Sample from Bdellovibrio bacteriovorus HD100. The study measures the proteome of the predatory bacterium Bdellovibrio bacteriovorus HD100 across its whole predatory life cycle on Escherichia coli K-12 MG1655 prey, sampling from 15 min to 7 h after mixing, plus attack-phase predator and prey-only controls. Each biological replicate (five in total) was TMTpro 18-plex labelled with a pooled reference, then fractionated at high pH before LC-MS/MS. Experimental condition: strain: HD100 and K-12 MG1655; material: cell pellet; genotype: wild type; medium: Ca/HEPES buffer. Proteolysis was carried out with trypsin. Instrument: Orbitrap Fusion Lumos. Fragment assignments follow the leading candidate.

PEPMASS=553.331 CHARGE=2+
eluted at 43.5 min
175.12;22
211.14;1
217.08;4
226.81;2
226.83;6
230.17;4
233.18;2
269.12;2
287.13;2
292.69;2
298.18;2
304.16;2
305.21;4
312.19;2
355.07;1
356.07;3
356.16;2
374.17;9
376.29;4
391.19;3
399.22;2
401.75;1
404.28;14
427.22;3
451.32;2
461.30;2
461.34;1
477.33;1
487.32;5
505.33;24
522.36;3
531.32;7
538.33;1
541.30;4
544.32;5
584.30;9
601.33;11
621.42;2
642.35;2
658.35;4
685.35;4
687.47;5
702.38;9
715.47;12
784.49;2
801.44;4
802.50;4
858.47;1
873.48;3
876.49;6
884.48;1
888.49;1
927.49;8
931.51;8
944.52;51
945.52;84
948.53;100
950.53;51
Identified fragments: 175.12 y1, 287.13 y2-NH3, 298.18 int(PIS), 304.16 y2, 305.21 intact tag, 312.19 int(TPI), 374.17 y3-NH3, 376.29 a1, 391.19 y3, 399.22 int(TPIS), 404.28 b1, 427.22 int(PISE), 477.33 a2, 487.32 b2-H2O, 505.33 b2, 544.32 precursor-H2O^2+, 584.30 y5-NH3, 601.33 y5, 685.35 y6-NH3, 687.47 a4, 702.38 y6, 715.47 b4, 784.49 b5-H2O, 802.50 b5
What it could be:
  (tmtpro)-VTPISER: 95%
PTMs: a TMTpro tag on the N-terminus
From protein: Citrate synthase (cit, Q6MK98)
Location: 381-387